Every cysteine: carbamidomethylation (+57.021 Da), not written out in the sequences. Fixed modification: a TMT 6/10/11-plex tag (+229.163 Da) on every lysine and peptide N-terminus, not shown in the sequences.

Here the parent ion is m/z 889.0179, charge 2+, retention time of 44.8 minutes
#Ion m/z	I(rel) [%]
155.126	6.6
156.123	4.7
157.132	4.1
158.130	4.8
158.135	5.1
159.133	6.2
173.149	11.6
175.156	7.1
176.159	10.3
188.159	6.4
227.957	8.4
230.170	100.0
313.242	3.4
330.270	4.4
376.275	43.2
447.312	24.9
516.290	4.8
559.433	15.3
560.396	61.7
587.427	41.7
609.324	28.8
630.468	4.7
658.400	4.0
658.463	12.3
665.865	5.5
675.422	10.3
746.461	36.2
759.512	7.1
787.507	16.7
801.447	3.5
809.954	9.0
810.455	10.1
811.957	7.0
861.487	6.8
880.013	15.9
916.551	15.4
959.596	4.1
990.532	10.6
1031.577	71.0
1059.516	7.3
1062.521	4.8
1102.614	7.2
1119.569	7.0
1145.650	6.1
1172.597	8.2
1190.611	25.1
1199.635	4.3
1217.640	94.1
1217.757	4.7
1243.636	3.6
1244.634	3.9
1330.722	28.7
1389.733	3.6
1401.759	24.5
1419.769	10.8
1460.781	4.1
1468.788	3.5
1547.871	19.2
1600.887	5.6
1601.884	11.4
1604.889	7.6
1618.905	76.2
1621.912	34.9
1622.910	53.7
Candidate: KAEEDADLAK
Match probability: 99%
Elemental formula: C69[13C]12H136N15[15N]3O25; Theoretical neutral mass: 1776.0238 Da; Matched intensity: 66%; Bonds covered: 9 of 9; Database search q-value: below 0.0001; Precursor neutral mass: 1776.021 Da; Residues whose order the peaks leave open: none
Interpreted peaks: 230.17 [cleaved tag], 376.28 [y1], 447.31 [y2], 516.29 [b5 2+], 559.43 [a1], 560.40 [y3], 587.43 [b1], 609.32 [b7 2+], 630.47 [a2], 658.40 [y4-NH3], 658.46 [b2], 665.87 [b8 2+], 675.42 [y4], 746.46 [y5], 759.51 [a3], 787.51 [b3], 861.49 [y6], 880.01 [precursor-H2O 2+], 916.55 [b4], 990.53 [y7], 1031.58 [b5], 1102.61 [b6], 1119.57 [y8], 1172.60 [y9-H2O], 1190.61 [y9], 1199.64 [b7-H2O], 1217.64 [b7], 1330.72 [b8], 1401.76 [b9]

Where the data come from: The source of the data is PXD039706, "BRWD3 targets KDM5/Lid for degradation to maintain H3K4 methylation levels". organism=Drosophila melanogaster. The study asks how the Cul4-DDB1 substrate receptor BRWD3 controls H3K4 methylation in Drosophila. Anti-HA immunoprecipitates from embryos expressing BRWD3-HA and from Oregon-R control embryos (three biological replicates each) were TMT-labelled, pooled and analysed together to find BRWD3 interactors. 18-24 h embryos lysed in NP40 buffer; anti-HA magnetic bead IP; methanol/chloroform precipitation, trypsin digestion, TMT10plex labelling, pooled; MudPIT (C18/SCX) nanoLC-MS/MS with data-dependent HCD on Orbitrap. Experimental condition: material: embryos; time: 18-24 h after egg laying; extract: anti-HA immunoprecipitation; mixed conditions: BRWD3-HA IP and Oregon-R control IP, 3 replicates each. enzyme=trypsin. Note that the data were acquired on Orbitrap Fusion with HCD fragmentation.